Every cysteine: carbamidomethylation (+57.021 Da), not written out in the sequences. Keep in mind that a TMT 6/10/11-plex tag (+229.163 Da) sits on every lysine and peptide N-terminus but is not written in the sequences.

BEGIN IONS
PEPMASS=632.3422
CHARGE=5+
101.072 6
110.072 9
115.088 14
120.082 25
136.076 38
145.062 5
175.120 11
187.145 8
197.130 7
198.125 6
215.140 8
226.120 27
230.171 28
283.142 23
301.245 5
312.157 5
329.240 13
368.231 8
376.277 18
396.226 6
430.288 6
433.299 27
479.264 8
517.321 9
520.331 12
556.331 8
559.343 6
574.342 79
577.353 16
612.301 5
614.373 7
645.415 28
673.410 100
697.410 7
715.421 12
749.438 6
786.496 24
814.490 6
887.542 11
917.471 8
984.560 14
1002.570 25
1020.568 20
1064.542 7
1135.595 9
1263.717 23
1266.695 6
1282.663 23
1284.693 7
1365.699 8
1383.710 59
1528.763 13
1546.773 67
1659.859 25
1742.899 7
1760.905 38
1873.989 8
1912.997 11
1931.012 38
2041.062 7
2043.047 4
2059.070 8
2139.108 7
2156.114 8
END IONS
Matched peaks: 376.277 y1 +K, 433.299 y2 +G, 520.331 y3 +S, 577.353 y4 +G, 749.438 y6 +TA, 1020.568 y8 +RD, 1135.595 y9 +D, 1282.663 y10 +F, 1383.710 y11 +T, 1546.773 y12 +Y, 1659.859 y13 +L, 1760.905 y14 +T, 1873.989 y15 +L, 1931.012 y16 +G, 2059.070 y17 +Q, 2156.114 y18 +P, 329.240 b1 +V, 430.288 b2 +T, 517.321 b3 +S, 574.342 b4 +G, 673.410 b5 +V, 786.496 b6 +L, 887.542 b7 +T, 1002.570 b8 +D, 1284.693 b11 +PQG, 559.343 y4-H2O, 1365.699 y11-H2O, 1528.763 y12-H2O, 1742.899 y14-H2O, 1912.997 y16-H2O, 2041.062 y17-H2O, 2139.108 y18-NH3, 556.331 b4-H2O, 984.560 b8-H2O, 1266.695 b11-H2O, 301.245 a1, 645.415 a5, 145.062 SG internal, 187.145 LT-CO internal, 197.130 LT-H2O internal, 198.125 PQ-CO internal, 215.140 LT internal, 226.120 PQ internal, 283.142 PQG internal, 396.226 PQGL internal, 101.072 imm. Q, 120.082 imm. F, 136.076 imm. Y, 230.171 intact tag
Proposed sequence: VTSGVLTDPQGLTLYTFDRDTAGSGK, very strong, 99%
Matched intensity: 88% | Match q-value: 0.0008

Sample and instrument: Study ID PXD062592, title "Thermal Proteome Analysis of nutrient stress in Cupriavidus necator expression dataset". Sample: Cupriavidus necator H16. Sample details: strain: H16; material: cells. Protease used: trypsin. MS instrument: Q Exactive. Fragment peaks have been charge-reduced to 1+ wherever their charge could be determined.